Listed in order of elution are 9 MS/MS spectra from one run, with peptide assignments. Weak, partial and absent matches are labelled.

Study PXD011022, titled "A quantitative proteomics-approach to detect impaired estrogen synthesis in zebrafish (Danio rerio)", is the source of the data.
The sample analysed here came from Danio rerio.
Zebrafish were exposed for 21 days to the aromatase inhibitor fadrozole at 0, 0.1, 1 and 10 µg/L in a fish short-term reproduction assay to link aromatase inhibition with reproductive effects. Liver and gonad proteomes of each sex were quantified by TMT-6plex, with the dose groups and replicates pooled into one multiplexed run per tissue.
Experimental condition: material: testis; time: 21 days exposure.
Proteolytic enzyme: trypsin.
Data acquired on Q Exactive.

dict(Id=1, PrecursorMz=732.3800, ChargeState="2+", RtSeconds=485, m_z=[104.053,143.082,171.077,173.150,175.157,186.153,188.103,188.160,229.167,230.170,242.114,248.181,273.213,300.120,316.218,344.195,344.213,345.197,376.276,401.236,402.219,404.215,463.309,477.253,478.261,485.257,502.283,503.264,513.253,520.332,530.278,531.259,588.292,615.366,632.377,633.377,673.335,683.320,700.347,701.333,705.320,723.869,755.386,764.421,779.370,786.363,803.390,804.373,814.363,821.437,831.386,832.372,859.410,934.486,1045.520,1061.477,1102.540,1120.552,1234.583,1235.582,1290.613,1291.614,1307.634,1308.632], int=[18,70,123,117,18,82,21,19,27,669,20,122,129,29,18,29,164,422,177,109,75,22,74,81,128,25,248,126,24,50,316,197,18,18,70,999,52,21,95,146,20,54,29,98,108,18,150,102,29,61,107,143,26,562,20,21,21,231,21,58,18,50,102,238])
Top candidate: [TMT6plex]-NGEP[Oxidation]GMP[Oxidation]GSK[TMT6plex] (confidence 90%)
Calculated monoisotopic mass: 1462.7492 Da | Matched intensity: 62%
Fragment annotation:
104.053 imm M
143.082 internal P[Oxidation]G-CO
171.077 internal P[Oxidation]G
230.170 whole tag
300.120 internal GEP[Oxidation]
316.218 a1
344.213 b1
376.276 y1
401.236 b2
402.219 y6-H2O^2
463.309 y2
502.283 a3
513.253 b3-NH3
520.332 y3
530.278 b3
615.366 y4-H2O
633.377 y4
683.320 b5-NH3
700.347 b5
723.869 prec-NH3^2
764.421 y5
803.390 a6
814.363 b6-NH3
821.437 y6
831.386 b6
934.486 y7
1045.520 y8-H2O
1102.540 y9-H2O
1120.552 y9

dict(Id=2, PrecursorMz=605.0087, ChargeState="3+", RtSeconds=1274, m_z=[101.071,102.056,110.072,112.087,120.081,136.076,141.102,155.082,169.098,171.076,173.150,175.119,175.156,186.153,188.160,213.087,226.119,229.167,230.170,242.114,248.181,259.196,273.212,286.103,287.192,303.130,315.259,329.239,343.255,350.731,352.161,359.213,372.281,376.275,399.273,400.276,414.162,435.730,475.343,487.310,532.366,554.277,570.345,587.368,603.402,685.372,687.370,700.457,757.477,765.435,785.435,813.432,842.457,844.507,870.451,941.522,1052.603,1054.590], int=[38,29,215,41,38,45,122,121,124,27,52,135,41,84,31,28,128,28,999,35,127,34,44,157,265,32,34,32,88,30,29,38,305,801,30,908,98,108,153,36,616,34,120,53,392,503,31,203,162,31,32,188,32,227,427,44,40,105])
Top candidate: [TMT6plex]-GIP[Oxidation]GDQGVSGPAGVK[TMT6plex] (confidence 75%); else anything else (confidence 25%)
Fragment annotation:
101.071 imm Q
141.102 internal PA-CO
155.082 internal GP
169.098 internal PA
171.076 internal P[Oxidation]G
226.119 internal GPA
230.170 whole tag
242.114 internal SGP
259.196 a1
286.103 internal P[Oxidation]GD
287.192 b1
350.731 y5^2
372.281 a2
376.275 y1
400.276 b2
414.162 internal P[Oxidation]GDQ
475.343 y2
532.366 y3
570.345 b4
603.402 y4
685.372 b5
700.457 y5
757.477 y6
785.435 a6
813.432 b6
842.457 a7
844.507 y7
870.451 b7

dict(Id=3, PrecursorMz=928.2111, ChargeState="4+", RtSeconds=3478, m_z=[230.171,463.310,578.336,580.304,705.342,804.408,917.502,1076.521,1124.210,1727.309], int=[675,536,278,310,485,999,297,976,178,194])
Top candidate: [TMT6plex]-MENTVLGNALEGVPEESSEEGEK[TMT6plex]QDDSK[TMT6plex] via the M+1 peak (confidence 60%); else anything else (confidence 40%)
Fragment annotation:
230.171 whole tag
463.310 y2
578.336 y3
705.342 b4
804.408 b5
917.502 b6
1076.521 y15^2

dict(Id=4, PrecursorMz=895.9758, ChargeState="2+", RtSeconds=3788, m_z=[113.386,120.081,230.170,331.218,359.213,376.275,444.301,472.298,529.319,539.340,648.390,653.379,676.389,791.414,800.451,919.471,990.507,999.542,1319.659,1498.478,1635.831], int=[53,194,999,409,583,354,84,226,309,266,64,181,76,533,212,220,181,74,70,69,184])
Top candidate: [TMT6plex]-ELGFDQAFNYK[TMT6plex] via the M+1 peak (confidence 99%)
Calculated monoisotopic mass: 1788.9452 Da | Matched intensity: 93%
Fragment annotation:
120.081 imm F
230.170 whole tag
331.218 a1
359.213 b1
376.275 y1
444.301 a2
472.298 b2
529.319 b3
539.340 y2
648.390 a4
653.379 y3
676.389 b4
791.414 b5
800.451 y4
919.471 b6
990.507 b7
999.542 y6

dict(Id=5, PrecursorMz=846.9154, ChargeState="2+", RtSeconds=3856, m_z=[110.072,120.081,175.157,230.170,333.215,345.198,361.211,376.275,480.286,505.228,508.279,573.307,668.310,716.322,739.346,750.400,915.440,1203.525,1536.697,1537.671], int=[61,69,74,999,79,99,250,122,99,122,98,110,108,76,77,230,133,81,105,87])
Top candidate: [TMT6plex]-MFC[Carbamidomethyl]AGFMEGGK[TMT6plex] (confidence 99%)
Calculated monoisotopic mass: 1691.8239 Da | Matched intensity: 72% | Specificity: one end was not made by the enzyme
Fragment annotation:
120.081 imm F
230.170 whole tag
333.215 a1
361.211 b1
376.275 y1
480.286 a2
508.279 b2
668.310 b3
739.346 b4
750.400 y5
1203.525 b8

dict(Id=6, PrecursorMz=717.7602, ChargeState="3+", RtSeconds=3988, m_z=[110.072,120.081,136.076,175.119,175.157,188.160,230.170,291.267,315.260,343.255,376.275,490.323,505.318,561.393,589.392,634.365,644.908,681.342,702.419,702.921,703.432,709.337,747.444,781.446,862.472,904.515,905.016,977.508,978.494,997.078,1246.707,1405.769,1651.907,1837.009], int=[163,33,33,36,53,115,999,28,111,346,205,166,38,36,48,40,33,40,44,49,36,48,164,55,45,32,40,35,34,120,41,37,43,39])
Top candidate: [TMT6plex]-IFVGGLK[TMT6plex]DDIEEK[TMT6plex] via the M+1 peak (confidence 99%)
Calculated monoisotopic mass: 2149.2603 Da | Matched intensity: 76%
Fragment annotation:
120.081 imm F
230.170 whole tag
315.260 a1
343.255 b1
376.275 y1
490.323 b2
505.318 y2
561.393 a3
589.392 b3
634.365 y3
644.908 b8^2
702.419 b9^2
702.921 b9^2 13C
703.432 b5
747.444 y4
781.446 y10^2
862.472 y5
904.515 y12^2
905.016 y12^2 13C
977.508 y6

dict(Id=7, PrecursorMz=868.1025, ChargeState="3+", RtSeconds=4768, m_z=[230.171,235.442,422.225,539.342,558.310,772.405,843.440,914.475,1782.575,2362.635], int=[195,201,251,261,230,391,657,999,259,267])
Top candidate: [TMT6plex]-AAADVDAALAAC[Carbamidomethyl]QAADSFDYK[TMT6plex] (confidence 90%)
Calculated monoisotopic mass: 2601.2787 Da | Matched intensity: 74% | Specificity: one end was not made by the enzyme
Fragment annotation:
230.171 whole tag
539.342 y2
558.310 b4
772.405 b6
843.440 b7
914.475 b8

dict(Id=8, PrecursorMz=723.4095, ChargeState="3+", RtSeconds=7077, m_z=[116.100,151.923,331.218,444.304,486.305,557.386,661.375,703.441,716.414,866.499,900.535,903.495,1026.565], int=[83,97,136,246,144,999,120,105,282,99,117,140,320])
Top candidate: [TMT6plex]-TLLPQEDLEALVMPTLR (confidence 90%)
Calculated monoisotopic mass: 2167.2125 Da | Matched intensity: 78% | Specificity: one end was not made by the enzyme
Fragment annotation:
331.218 b1
444.304 b2
486.305 y4
557.386 b3
716.414 y6
900.535 y8
1026.565 b7

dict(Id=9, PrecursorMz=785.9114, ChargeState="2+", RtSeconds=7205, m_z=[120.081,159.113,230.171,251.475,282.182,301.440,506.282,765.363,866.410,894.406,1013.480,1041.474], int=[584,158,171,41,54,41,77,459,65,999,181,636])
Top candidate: [TMT6plex]-FESGDEFLVSVL (confidence 85%); else anything else (confidence 15%)
Calculated monoisotopic mass: 1569.8129 Da | Matched intensity: 92% | Specificity: one end was not made by the enzyme
Fragment annotation:
120.081 imm F
230.171 whole tag
506.282 b2
765.363 b5
866.410 a6
894.406 b6
1013.480 a7
1041.474 b7